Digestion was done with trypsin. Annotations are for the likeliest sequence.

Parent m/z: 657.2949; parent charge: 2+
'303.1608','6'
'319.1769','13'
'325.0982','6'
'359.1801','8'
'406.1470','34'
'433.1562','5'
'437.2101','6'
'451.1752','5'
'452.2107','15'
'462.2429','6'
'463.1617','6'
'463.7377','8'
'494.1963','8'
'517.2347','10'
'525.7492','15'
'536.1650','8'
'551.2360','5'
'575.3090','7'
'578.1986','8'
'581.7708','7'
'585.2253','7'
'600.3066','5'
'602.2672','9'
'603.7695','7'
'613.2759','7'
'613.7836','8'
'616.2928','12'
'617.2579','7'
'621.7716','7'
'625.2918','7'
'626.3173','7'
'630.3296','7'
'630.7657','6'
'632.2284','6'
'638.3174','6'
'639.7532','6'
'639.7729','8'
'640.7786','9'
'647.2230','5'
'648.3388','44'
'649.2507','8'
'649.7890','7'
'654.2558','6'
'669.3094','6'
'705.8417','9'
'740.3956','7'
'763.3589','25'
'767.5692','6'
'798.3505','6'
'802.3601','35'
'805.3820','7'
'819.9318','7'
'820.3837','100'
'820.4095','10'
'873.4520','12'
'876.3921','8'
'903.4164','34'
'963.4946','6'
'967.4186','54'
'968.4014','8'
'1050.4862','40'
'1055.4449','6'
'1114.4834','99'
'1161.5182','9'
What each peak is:
319.1769	y3
648.3388	y6
763.3589	y7
820.3837	y8
967.4186	y9
1114.4834	y10
621.7716	y11^2
551.2360	b5
630.3296	y6-H2O
802.3601	y8-H2O
903.4164	y9-CH4SO
1050.4862	y10-CH4SO
First choice: AQFM[Oxidation]GDSELSGR
Estimated confidence: 0.99
Mass error: +2.6 ppm | Explained intensity: 53% | Cleavages seen: 7 of 11 | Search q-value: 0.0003 | Source protein: 40S ribosomal protein S28e, putative (PBK173_000385500, A0A0Y9ZFK8) | Organism: Plasmodium berghei | Residues the ladder does not order: S7-L9, S10-R12